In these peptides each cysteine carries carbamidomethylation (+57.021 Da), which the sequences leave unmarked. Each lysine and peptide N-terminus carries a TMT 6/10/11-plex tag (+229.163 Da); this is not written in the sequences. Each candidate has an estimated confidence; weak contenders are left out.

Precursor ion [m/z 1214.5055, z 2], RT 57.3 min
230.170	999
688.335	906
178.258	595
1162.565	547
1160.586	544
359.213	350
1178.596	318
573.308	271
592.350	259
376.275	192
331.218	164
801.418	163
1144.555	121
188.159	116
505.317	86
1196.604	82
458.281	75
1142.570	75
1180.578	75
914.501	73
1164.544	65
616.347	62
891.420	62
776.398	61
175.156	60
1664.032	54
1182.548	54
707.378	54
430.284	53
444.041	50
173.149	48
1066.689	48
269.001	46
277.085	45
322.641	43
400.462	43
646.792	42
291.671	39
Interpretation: EVDDILGEGS[Phospho]DDS[Phospho]DSEK
Assignment confidence: confident, 99%
Alternatives: nothing close
Modifications: phosphorylation on S10 and phosphorylation on S13; Elemental formula: C87[13C]8H154N20[15N]2O47P2; Mass error: -2.3 ppm; Explained intensity: 54%; Bond coverage: 10 of 16; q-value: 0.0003; Organism: Homo sapiens; Residues the ladder does not order: G7-S13
Marked peaks: y1 (376.275); y2 (505.317); y3 (592.350); y4 (707.378); b1 (359.213); b2 (458.281); b3 (573.308); b4 (688.335); b5 (801.418); b6 (914.501); y5-H3PO4 (776.398); y6-H3PO4 (891.420); a1 (331.218); a2 (430.284); cleaved tag (230.170)

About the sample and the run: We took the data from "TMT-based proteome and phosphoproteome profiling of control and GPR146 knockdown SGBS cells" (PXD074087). The sample analysed here came from Homo sapiens. Conditions of this sample: strain: SGBS; material: preadipocyte cells; extract: TiO2-enriched phosphopeptides; multiplexed conditions: control and GPR146 knockdown, 3 replicates each. Digested with trypsin. The peptide ions were fragmented by HCD; the mass spectrometer was Orbitrap Fusion Lumos.